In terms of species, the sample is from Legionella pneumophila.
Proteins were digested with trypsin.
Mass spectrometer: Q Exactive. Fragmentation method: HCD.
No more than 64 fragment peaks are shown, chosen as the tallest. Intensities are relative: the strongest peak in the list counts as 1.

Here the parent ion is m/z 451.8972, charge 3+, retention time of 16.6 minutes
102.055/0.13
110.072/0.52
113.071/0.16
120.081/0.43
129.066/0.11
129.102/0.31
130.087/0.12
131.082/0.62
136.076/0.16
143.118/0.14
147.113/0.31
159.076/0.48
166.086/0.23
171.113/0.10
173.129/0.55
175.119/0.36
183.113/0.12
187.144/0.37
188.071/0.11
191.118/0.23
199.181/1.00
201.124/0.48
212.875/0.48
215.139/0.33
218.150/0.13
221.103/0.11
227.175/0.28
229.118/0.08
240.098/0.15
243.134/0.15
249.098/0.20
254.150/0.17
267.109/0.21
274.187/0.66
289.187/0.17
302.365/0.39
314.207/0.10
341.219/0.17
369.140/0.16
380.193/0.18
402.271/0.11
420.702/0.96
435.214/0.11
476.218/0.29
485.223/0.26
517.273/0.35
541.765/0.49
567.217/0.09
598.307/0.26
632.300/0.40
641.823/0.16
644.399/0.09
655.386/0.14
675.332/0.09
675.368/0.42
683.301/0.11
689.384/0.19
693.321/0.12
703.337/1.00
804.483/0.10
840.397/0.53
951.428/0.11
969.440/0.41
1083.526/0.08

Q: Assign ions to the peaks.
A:
y6 703.337
internal II-28 199.181
y7^2+ 420.702
y2 274.187
a2 131.082
internal SI-28 173.129
y7 840.397
imm H 110.072
y9^2+ 541.765
internal SI 201.124
b2 159.076
y8 969.440
y5 632.300
y1 175.119
y4 517.273
internal IE-28 215.139
y8-18^2+ 476.218
internal II 227.175
y10^2+ 598.307
y8^2+ 485.223
internal EH 267.109
internal EH-18 249.098
internal IEH 380.193
b3-18 254.150
y11^2+ 641.823
internal IE 243.134
imm E 102.055
internal SI-18 183.113
y8-18 951.428
internal SII 314.207
internal EV 229.118

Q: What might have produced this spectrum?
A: ASIIEHADNEVR
Conf.: 99%

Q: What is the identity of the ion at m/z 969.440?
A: It is y8 at m/z 969.440: the last 8 residues (EHADNEVR), charge 1+.

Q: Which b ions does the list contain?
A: b2.

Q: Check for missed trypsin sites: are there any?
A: No, none.

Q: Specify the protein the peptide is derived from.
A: DNA-directed RNA polymerase subunit beta' (rpoC, Q5ZYP9), residues 645 to 656.